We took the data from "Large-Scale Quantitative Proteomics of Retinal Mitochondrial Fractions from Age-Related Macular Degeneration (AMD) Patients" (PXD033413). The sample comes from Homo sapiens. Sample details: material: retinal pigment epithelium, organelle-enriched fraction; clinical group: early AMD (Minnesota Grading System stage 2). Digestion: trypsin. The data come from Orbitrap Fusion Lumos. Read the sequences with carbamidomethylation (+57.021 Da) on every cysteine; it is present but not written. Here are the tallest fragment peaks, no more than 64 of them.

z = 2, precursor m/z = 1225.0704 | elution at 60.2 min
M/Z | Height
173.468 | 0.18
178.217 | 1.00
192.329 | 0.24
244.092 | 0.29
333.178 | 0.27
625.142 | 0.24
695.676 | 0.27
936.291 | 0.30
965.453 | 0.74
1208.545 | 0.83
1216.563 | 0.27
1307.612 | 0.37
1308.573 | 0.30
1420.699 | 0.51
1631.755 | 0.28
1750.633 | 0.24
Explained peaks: 333.178 y3, 965.453 y8, 1208.545 y10, 1307.612 y11, 1420.699 y12, 244.092 b2, 1216.563 parent-NH3(2+)
Candidate peptides:
- NETGGGEGVEVLVNEPYEKDGEK (very likely)
Modifications: none
Elemental formula: C103H161N27O42
Calculated mass: 2448.1292 Da
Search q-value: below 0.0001
From protein: Phosphatidylinositol transfer protein alpha isoform (PITPNA, Q00169)
Location: 32-54
Species: Homo sapiens
Neutral mass: 2448.126 Da
Order not fixed by the main ion series: N1-E2, T3-V11, N14-E15, P16-D20, G21-K23